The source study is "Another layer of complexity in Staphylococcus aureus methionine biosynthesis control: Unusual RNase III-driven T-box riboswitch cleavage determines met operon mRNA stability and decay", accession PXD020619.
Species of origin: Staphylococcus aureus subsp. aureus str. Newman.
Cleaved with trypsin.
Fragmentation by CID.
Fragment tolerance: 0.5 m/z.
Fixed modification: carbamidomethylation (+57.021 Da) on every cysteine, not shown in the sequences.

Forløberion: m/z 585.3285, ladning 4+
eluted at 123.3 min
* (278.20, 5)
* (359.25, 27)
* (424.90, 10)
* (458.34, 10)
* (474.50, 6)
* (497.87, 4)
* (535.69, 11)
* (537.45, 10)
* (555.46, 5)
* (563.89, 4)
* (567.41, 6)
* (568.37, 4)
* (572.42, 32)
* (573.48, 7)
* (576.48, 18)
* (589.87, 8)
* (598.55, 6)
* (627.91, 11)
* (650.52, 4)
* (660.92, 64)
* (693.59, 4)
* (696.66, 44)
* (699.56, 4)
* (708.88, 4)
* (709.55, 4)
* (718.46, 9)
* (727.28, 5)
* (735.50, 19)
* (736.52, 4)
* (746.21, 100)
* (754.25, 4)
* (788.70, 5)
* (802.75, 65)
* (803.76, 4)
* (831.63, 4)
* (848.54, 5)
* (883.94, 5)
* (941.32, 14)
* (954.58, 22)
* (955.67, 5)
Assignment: HFEAIADAVKLPVVLYNVPSR
Match confidence: probable, 90%
Mods: none | Calculated mass: 2337.2845 Da | Explained intensity: 80% | Bond coverage: 7 of 20 | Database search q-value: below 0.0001 | From protein: 4-hydroxy-tetrahydrodipicolinate synthase (dapA, A6QGU6) | Residues: 120-140 | Taxon: Staphylococcus aureus
Explained peaks:
b14++	746.21
b15++	802.75
b18+++	660.92
b13++	696.66
y5	572.42
y3	359.25
b9	954.58
y6	735.50
b17++	941.32
b15+++	535.69
b17+++	627.91
y7++	424.90
y4	458.34
y6-NH3	718.46
y5 13C	573.48
y8++	474.50
b9 13C	955.67
y7	848.54
y5-NH3	555.46
y6 13C	736.52